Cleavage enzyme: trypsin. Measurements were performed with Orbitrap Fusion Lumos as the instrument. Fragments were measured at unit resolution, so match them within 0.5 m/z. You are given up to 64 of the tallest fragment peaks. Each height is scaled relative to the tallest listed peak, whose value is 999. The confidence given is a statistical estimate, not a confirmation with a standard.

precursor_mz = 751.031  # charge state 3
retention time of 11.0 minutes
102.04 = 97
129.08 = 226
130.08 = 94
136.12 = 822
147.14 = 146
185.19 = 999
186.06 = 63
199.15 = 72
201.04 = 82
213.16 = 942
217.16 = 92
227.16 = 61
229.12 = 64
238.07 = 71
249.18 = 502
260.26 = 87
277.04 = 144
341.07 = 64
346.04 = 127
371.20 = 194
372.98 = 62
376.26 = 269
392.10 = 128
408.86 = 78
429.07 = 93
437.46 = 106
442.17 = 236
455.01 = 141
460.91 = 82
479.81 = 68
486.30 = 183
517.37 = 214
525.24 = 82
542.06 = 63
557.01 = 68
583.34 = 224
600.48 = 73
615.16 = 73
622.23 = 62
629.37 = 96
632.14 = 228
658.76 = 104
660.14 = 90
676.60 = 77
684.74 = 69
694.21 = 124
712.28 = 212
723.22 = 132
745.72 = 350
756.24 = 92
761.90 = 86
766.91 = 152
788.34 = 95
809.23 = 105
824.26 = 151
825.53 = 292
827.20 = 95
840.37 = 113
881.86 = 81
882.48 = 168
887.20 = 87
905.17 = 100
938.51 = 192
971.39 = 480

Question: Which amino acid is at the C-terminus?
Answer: Lysine, i.e. K.

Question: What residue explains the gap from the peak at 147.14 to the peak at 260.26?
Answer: The step is 113.12; leucine or isoleucine (L/I) has residue mass 113.08 and matches it.

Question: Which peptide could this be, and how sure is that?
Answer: VLYLDDSEGC(cam)GAPELDKEIK (near certain, 99%)

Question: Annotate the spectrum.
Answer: 136.12 [imm(Y)] | 147.14 [y1] | 185.19 [a2] | 213.16 [b2] | 260.26 [y2] | 376.26 [b3] | 486.30 [y8(2+)] | 517.37 [y4] | 658.76 [y12(2+)] | 766.91 [y14(2+)] | 788.34 [b7-H2O] | 881.86 [y16(2+)] | 938.51 [y17(2+)] | 971.39 [y8]

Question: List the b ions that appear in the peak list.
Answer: b2 and b3.

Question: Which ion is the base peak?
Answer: The ion a2 gives the peak at m/z 185.19; it corresponds to the first 2 residues (VL), charge 1+, minus CO.